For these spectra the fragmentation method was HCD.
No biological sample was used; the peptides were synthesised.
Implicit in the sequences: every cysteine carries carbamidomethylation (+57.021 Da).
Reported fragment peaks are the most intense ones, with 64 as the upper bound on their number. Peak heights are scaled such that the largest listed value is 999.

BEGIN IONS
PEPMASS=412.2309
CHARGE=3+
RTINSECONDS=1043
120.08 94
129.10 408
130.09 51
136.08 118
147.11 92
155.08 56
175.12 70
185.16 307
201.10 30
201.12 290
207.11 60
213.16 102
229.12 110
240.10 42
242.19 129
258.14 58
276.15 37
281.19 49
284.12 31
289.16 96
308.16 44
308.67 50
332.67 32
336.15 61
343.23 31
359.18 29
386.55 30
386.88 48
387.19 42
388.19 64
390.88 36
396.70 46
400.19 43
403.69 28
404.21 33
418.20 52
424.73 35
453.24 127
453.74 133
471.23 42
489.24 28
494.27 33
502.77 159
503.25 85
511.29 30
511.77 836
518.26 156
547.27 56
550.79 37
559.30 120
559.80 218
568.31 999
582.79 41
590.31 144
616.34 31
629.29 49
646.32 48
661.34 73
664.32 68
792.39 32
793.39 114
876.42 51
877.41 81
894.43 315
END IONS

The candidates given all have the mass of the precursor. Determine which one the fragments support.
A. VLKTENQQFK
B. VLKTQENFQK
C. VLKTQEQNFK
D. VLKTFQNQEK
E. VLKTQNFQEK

D.

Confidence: 0.99
Marked peaks: 120.08: imm. F | 129.10: y_1-H2O | 130.09: y_1-NH3 | 147.11: y_1 | 185.16: a_2 | 213.16: b_2 | 242.19: internal LK | 258.14: y_2-H2O | 276.15: y_2 | 343.23: internal LKT | 387.19: y_3-NH3 | 404.21: y_3 | 503.25: y_8-NH3++ | 511.77: y_8++ | 518.26: y_4 | 559.30: y_9-H2O++ | 559.80: y_9-NH3++ | 568.31: y_9++ | 629.29: y_5-NH3 | 646.32: y_5 | 793.39: y_6 | 876.42: y_7-H2O | 877.41: y_7-NH3 | 894.43: y_7